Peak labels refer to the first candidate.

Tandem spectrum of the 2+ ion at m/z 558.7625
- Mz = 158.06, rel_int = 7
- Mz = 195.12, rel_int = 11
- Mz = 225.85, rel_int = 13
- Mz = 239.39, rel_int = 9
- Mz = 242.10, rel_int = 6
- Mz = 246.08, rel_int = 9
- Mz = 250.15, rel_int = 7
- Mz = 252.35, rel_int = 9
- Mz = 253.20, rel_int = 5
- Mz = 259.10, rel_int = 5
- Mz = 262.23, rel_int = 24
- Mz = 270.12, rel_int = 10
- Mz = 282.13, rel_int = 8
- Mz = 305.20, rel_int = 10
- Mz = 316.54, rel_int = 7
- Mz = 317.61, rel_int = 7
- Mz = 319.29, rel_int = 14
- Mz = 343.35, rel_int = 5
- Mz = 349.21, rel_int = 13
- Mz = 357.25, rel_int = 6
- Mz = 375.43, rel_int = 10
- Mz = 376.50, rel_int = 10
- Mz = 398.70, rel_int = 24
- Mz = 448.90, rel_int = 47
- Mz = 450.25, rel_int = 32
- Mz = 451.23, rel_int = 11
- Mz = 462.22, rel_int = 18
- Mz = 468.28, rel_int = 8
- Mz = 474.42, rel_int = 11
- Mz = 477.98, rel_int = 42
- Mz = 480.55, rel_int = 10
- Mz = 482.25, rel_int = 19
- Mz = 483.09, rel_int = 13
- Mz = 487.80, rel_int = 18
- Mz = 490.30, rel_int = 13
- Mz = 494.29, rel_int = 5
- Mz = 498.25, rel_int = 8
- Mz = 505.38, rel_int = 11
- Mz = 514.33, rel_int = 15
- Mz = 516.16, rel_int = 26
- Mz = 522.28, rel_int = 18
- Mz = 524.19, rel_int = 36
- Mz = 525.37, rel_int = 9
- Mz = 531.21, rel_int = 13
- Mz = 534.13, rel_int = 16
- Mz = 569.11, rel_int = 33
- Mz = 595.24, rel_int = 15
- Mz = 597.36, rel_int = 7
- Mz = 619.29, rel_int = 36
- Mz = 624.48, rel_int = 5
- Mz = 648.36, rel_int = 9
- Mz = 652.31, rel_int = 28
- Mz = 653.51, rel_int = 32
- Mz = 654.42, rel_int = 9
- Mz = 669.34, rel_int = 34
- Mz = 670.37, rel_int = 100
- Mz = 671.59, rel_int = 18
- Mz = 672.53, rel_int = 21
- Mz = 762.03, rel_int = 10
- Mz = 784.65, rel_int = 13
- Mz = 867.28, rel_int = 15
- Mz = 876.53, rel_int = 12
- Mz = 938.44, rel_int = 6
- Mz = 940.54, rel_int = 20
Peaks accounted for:
250.15: y2+
262.23: b2+
357.25: b3-H2O+
494.29: a4+
522.28: b4+
595.24: y5+
652.31: b5-NH3+
669.34: b5+
938.44: b8+
First choice: FNLFFPTAC(+57.02)
Confidence: 75%

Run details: The sample under study is from Sus scrofa domesticus. Sample details: strain: Pietrain; material: epididymal spermatozoa; health: mature fertile; fraction: gel band 18; extract: SDS extraction, SDS-PAGE in-gel tryptic digest. The peptides come from proteins digested with trypsin. Measured on LTQ Orbitrap Velos (CID). Fragments were measured at unit resolution, so match them within 0.5 m/z.